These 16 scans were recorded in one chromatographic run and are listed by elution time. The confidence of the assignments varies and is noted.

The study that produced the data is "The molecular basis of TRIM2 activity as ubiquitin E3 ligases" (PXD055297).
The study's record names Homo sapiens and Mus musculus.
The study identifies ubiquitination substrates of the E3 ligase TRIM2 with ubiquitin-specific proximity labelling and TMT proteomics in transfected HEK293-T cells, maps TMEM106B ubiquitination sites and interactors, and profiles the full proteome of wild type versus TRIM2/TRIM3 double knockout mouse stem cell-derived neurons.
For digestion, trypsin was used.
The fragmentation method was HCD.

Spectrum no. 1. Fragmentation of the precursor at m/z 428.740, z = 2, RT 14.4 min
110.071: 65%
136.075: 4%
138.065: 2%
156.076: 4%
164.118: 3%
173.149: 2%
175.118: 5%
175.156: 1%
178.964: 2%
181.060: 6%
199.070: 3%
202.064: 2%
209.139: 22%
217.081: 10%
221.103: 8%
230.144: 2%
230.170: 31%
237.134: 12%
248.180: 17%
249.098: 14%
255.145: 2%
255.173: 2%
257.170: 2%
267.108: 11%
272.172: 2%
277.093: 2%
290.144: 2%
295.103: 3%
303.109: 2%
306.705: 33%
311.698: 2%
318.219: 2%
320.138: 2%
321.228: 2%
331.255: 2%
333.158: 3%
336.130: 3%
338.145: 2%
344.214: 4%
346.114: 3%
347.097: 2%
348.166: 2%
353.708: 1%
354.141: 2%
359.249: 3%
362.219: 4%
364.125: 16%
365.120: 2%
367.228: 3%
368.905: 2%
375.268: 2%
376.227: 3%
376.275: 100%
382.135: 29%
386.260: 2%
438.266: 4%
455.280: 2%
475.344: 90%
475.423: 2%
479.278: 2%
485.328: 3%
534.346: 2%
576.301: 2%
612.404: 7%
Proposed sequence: no confident match
Precursor neutral mass: 855.465 Da

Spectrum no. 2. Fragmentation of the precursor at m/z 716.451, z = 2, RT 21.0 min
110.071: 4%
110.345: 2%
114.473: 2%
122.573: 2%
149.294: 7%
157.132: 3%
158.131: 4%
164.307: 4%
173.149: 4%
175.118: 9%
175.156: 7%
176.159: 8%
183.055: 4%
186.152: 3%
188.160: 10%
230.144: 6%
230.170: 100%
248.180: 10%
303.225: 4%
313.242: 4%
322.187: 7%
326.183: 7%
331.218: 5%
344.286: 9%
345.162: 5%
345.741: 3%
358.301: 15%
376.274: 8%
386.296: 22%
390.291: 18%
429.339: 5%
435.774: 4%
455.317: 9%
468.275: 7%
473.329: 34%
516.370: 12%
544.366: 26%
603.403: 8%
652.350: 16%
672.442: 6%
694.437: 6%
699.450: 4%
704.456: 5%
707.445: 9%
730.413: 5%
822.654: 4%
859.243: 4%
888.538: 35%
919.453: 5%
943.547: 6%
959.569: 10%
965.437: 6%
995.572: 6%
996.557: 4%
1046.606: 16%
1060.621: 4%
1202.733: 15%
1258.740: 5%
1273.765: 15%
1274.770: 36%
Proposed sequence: unassigned
Precursor neutral mass: 1430.887 Da

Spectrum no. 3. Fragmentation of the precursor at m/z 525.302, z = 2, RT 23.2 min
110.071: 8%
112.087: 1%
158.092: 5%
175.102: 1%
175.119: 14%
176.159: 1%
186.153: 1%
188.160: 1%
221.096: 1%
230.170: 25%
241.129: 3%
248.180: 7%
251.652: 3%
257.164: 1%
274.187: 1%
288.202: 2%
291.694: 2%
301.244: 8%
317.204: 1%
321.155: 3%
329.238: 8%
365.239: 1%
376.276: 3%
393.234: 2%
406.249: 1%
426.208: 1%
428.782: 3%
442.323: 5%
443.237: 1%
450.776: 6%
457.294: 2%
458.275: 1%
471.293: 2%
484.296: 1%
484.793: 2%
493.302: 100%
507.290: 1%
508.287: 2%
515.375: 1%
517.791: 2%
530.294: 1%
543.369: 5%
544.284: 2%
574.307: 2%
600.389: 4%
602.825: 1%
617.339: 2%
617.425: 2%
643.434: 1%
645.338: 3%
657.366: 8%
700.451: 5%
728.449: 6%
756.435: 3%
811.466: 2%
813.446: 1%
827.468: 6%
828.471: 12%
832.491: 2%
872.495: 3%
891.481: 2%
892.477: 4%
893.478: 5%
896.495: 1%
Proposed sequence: [+229.1629]-VLTGQM[+15.9949]R [0.65]; or [+229.1629]-VITGQM[+15.9949]R [0.10]
Mass alone cannot separate the I and L versions.
Precursor neutral mass: 1048.589 Da
Fragment matches under the best match:
ion	m/z
Imm-R-NH3	112.087
y1-NH3	158.092
y1	175.119
cleaved tag	230.170
a1	301.244
b1	329.238
b2	442.323
y4-CH4SO	443.237
p-CH4SO^2	493.302
a3	515.375
b3	543.369
y5-CH4SO	544.284
b4	600.389
y6-CH4SO	657.366
a5	700.451
b5	728.449

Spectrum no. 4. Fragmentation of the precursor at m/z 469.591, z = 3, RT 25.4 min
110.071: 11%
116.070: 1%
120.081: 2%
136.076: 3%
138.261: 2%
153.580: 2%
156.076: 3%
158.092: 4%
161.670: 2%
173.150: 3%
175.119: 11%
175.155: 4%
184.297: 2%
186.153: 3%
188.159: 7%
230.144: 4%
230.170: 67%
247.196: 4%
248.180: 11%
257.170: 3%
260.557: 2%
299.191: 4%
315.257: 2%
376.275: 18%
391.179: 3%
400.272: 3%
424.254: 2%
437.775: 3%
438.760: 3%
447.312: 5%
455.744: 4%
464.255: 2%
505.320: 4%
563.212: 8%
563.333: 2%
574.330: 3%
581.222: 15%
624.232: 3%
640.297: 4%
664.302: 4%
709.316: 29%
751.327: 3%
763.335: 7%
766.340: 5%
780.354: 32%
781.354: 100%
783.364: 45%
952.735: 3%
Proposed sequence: no reliable match
Precursor neutral mass: 1405.751 Da

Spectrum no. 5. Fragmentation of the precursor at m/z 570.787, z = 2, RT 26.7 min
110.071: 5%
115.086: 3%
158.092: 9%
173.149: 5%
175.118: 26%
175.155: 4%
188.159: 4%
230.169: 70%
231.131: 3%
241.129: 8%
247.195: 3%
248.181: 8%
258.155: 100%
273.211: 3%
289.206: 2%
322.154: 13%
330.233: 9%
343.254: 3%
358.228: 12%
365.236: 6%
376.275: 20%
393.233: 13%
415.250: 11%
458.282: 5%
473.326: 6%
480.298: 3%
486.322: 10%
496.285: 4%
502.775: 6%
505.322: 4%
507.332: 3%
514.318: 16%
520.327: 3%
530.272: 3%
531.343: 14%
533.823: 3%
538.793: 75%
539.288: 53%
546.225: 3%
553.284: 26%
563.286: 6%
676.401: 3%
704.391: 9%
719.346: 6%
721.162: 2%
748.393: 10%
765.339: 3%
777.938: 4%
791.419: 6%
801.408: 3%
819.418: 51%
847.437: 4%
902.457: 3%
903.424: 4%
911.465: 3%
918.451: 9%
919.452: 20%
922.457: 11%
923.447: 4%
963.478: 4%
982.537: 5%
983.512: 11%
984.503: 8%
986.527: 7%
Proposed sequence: none found
Precursor neutral mass: 1139.559 Da

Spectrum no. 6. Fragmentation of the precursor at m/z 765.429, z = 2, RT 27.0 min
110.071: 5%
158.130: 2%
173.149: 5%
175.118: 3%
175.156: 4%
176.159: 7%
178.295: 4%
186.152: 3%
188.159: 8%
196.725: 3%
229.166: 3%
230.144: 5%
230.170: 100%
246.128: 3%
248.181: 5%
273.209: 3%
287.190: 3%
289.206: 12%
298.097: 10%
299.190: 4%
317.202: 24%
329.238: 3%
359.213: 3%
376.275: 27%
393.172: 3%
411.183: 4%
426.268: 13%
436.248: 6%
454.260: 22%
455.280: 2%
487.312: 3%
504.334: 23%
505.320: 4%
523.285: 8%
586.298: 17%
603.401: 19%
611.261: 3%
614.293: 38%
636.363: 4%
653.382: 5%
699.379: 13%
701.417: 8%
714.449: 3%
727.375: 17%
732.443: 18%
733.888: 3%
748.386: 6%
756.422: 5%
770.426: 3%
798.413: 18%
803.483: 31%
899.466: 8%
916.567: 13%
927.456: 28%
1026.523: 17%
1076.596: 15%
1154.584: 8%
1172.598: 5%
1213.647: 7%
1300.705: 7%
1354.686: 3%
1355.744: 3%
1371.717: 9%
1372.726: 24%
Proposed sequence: no peptide assigned
Precursor neutral mass: 1528.843 Da

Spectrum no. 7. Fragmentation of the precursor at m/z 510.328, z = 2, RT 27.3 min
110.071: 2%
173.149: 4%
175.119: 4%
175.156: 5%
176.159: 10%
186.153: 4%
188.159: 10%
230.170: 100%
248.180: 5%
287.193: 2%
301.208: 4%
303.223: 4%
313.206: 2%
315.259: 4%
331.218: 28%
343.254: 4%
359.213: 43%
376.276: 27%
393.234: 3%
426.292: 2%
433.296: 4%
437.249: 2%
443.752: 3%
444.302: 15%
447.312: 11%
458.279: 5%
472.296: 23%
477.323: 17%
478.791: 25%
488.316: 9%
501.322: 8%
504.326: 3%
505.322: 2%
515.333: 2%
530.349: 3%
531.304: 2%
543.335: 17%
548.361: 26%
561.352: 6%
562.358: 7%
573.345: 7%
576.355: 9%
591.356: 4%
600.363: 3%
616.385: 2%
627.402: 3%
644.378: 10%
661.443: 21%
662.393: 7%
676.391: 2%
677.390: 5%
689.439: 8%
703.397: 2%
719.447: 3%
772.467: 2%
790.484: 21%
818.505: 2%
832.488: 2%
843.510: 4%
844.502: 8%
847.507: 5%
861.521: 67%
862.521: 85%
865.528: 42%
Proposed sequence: none found
Precursor neutral mass: 1018.641 Da

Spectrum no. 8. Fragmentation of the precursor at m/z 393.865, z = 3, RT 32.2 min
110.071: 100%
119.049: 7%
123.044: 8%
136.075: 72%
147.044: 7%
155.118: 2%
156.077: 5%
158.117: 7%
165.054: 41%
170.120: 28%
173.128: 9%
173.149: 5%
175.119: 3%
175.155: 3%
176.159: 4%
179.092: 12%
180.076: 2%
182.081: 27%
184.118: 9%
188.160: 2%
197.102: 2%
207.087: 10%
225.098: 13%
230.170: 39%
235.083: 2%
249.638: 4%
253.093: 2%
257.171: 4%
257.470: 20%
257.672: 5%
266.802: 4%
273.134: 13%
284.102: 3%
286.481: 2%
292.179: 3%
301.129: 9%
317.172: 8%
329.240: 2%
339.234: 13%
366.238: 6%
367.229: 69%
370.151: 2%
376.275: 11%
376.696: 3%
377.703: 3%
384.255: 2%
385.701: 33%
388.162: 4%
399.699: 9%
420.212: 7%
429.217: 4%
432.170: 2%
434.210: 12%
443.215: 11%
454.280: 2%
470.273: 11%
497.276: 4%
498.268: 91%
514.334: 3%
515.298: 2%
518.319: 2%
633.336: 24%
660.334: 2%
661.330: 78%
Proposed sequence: not identified
Precursor neutral mass: 1178.573 Da

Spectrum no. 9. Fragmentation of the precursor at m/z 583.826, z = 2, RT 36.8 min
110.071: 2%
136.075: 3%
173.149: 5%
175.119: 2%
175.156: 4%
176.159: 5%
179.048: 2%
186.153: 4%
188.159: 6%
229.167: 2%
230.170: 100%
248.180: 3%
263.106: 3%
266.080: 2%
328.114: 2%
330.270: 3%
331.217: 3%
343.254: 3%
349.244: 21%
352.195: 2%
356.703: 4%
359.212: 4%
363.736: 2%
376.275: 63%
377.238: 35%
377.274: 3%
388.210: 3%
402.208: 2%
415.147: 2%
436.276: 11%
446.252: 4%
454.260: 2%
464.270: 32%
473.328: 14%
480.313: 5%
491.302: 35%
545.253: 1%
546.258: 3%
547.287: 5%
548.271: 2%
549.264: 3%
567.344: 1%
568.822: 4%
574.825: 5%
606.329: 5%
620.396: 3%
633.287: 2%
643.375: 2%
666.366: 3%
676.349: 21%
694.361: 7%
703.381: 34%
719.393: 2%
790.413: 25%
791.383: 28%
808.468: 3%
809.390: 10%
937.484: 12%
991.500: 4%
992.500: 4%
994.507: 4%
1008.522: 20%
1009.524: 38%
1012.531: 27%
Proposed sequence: no reliable match
Precursor neutral mass: 1165.637 Da

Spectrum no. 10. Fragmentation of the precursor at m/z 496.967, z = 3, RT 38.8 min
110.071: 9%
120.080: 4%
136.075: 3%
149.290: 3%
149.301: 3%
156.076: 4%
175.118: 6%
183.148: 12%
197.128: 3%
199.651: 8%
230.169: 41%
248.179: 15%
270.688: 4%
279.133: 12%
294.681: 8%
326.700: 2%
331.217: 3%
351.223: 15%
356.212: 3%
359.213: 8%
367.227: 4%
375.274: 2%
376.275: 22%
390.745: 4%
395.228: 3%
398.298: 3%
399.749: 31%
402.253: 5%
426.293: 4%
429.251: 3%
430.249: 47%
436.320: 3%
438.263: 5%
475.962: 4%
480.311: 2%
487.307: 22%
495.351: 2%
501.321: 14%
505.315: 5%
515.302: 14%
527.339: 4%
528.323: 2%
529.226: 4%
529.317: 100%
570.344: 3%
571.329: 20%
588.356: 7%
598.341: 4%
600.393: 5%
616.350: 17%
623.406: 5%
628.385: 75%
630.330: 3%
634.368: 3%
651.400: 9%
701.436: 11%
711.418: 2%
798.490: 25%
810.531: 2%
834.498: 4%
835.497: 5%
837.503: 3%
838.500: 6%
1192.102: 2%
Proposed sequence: no confident match
Precursor neutral mass: 1487.879 Da

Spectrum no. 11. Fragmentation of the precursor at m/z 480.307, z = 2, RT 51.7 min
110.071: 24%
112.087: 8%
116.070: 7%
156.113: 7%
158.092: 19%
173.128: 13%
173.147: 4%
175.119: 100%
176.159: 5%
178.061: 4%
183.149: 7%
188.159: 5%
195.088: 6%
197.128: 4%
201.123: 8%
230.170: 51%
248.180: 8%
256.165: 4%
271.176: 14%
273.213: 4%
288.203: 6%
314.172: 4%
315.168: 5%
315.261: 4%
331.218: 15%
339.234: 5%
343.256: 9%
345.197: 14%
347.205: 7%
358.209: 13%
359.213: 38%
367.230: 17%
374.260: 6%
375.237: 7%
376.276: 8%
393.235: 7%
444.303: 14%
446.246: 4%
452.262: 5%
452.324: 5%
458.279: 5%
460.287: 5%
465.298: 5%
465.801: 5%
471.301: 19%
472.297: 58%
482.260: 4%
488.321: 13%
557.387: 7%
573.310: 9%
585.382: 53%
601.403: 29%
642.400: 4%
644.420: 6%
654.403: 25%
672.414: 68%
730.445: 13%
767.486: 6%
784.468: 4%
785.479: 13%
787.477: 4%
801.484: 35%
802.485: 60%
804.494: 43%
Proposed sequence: no reliable match
Precursor neutral mass: 958.599 Da

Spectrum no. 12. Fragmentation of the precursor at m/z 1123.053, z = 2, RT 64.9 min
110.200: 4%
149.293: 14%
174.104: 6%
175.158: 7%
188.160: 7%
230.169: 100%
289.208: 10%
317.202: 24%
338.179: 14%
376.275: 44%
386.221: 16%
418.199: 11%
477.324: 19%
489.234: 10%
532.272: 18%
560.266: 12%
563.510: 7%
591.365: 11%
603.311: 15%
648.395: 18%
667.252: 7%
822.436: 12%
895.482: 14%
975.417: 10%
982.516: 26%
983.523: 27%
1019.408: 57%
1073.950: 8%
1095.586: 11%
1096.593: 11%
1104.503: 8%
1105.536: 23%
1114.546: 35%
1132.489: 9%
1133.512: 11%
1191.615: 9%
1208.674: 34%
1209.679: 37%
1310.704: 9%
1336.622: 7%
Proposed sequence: no confident match
Precursor neutral mass: 2244.091 Da

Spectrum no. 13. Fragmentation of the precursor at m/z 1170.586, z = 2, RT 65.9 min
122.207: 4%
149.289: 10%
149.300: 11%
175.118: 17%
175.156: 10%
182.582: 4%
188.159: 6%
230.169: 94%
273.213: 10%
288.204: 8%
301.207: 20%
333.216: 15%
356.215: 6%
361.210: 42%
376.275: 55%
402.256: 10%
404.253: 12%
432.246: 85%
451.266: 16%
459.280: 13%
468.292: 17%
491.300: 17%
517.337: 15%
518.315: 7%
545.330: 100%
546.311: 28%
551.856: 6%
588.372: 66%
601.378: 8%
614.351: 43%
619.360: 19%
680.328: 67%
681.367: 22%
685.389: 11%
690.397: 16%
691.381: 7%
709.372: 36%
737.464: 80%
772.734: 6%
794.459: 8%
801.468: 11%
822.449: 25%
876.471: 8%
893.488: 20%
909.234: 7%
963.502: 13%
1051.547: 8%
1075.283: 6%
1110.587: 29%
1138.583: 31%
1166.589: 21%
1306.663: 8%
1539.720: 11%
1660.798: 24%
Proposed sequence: no confident match
Precursor neutral mass: 2339.157 Da

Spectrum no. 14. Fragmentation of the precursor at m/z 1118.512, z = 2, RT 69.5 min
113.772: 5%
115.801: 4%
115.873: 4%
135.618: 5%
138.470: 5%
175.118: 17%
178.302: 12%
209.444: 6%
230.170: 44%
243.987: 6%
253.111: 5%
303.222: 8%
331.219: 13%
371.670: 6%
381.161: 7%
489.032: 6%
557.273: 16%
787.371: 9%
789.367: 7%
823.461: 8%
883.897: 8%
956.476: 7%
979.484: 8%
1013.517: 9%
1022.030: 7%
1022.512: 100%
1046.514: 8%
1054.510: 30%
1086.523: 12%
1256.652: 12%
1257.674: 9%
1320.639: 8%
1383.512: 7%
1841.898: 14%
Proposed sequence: no peptide assigned
Precursor neutral mass: 2235.009 Da

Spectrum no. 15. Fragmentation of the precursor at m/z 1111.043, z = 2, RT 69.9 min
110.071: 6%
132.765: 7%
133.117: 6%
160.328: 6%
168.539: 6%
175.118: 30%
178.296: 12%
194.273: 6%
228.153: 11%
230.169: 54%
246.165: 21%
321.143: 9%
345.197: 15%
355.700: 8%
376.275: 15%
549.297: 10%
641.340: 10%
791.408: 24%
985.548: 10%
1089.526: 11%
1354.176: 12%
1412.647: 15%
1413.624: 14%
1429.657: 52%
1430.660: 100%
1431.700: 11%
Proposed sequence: unknown
Precursor neutral mass: 2220.071 Da

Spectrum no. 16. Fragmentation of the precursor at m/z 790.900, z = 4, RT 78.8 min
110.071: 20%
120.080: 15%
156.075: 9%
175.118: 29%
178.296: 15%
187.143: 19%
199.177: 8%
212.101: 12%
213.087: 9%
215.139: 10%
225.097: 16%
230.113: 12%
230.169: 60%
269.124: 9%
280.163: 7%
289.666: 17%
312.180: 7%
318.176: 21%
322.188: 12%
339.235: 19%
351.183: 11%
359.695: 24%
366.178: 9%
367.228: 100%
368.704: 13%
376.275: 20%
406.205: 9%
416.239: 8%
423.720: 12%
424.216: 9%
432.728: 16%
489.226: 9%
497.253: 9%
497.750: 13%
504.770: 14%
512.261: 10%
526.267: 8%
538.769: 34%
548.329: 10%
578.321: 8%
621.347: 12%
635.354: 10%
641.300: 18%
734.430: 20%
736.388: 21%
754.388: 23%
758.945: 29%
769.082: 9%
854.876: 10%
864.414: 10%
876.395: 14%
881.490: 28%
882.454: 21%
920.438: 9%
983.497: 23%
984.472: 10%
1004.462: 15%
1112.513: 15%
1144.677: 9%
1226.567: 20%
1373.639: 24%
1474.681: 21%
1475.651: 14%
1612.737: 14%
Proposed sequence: no confident match
Precursor neutral mass: 3159.571 Da